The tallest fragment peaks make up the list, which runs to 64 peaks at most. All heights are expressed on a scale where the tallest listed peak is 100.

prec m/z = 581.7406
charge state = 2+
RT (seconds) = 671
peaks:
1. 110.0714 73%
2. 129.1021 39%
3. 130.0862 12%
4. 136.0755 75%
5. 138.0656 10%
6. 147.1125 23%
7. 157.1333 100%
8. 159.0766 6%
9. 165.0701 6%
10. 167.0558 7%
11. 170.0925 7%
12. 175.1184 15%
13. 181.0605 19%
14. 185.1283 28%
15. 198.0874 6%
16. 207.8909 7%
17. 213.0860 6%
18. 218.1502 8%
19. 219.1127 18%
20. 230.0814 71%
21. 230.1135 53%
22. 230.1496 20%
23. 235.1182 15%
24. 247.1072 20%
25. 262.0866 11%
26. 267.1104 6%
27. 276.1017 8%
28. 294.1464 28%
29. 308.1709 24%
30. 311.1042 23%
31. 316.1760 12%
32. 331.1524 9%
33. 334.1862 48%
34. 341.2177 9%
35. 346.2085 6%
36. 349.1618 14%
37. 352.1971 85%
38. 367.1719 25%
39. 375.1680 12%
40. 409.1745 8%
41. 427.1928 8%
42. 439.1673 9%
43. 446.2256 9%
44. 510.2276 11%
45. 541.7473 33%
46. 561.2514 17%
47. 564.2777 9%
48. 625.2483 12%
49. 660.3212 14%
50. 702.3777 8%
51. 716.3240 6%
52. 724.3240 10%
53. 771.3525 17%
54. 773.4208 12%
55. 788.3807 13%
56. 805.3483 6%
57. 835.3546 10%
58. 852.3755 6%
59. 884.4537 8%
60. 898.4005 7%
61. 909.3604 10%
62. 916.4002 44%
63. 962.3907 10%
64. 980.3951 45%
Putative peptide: YM(ox)QVDTDM(ox)K
Confidence: 99%
Molecular formula: C47H75N11O19S2
Mass error: -1.3 ppm
Matched intensity: 28%
Backbone bonds with an ion: 7 of 8
Order taken from the database: Y1-M2
Peak labels: 147.1125 is y1 +K, 294.1464 is y2 +M(ox), 409.1745 is y3 +D, 510.2276 is y4 +T, 625.2483 is y5 +D, 724.3240 is y6 +V, 852.3755 is y7 +Q, 311.1042 is b2 +YM(ox), 439.1673 is b3 +Q, 129.1021 is y1-H2O, 130.0862 is y1-NH3, 230.1496 is y2-CH4SO, 446.2256 is y4-CH4SO, 561.2514 is y5-CH4SO, 660.3212 is y6-CH4SO, 788.3807 is y7-CH4SO, 835.3546 is y7-NH3, 247.1072 is b2-CH4SO, 375.1680 is b3-CH4SO, 136.0755 is immonium Y

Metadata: Proteolysis was carried out with trypsin. MS instrument: Q Exactive | fragmentation: HCD.